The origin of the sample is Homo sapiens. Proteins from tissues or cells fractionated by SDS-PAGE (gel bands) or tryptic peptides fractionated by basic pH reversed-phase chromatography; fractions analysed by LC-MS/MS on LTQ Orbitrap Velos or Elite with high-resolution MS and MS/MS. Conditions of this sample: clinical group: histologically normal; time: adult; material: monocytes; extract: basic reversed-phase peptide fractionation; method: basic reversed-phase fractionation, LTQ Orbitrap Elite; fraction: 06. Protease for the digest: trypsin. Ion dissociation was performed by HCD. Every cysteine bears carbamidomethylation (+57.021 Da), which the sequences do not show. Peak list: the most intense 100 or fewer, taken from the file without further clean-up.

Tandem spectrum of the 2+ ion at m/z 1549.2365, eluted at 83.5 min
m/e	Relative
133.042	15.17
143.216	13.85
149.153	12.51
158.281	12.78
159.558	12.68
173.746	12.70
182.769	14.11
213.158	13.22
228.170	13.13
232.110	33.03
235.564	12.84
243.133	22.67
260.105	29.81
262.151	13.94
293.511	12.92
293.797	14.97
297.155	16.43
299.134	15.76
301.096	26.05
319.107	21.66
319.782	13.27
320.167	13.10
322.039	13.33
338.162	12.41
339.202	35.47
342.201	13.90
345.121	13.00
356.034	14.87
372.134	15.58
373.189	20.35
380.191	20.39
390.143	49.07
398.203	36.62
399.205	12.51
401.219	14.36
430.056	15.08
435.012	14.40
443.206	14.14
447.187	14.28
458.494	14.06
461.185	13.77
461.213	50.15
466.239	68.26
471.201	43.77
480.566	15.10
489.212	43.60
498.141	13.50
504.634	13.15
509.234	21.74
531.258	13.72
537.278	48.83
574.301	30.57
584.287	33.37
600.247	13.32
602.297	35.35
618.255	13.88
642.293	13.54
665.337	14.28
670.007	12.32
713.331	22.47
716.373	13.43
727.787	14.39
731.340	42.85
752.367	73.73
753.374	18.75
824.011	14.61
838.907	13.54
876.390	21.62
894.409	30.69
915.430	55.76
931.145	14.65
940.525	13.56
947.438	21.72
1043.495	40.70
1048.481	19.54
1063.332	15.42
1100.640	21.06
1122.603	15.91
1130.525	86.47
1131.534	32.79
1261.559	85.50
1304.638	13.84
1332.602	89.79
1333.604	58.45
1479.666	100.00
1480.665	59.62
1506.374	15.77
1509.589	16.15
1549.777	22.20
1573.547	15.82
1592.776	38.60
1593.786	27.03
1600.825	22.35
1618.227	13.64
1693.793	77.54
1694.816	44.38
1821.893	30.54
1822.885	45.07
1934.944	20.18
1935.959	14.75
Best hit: AGTCVLEYATPLQTLFAMSQYSQAGFSR - 99%
Formula: C137H209N35O43S2
Calculated monoisotopic mass: 3096.4685 Da
Share of listed intensity explained: 61%
Protein's organism: Homo sapiens
Stretches of unproven order: A1-C4, A9-P11, L12-Q13, T14-L15, G25-F26, S27-R28
Assignments:
262.151	y2+
466.239	y4+
537.278	y5+
665.337	y6+
752.367	y7+
915.430	y8+
1043.495	y9+
1130.525	y10+
1261.559	y11+
1332.602	y12+
1479.666	y13+
1693.793	y15+
1934.944	y17+
390.143	b4+
489.212	b5+
602.297	b6+
731.340	b7+
894.409	b8+
372.134	b4-H2O+
471.201	b5-H2O+
584.287	b6-H2O+
713.331	b7-H2O+
876.390	b8-H2O+
947.438	b9-H2O+
1048.481	b10-H2O+
574.301	a6+
213.158	internal VL
232.110	internal CV-CO
243.133	internal LE
260.105	internal CV
301.096	internal GTC-H2O
319.107	internal GTC
339.202	internal PLQ
342.201	internal VLE
373.189	internal CVL
133.042	C(cam) immonium
753.374	y7+ M+1
1131.534	y10+ M+1
1333.604	y12+ M+1
1480.665	y13+ M+1
1935.959	y17+ M+1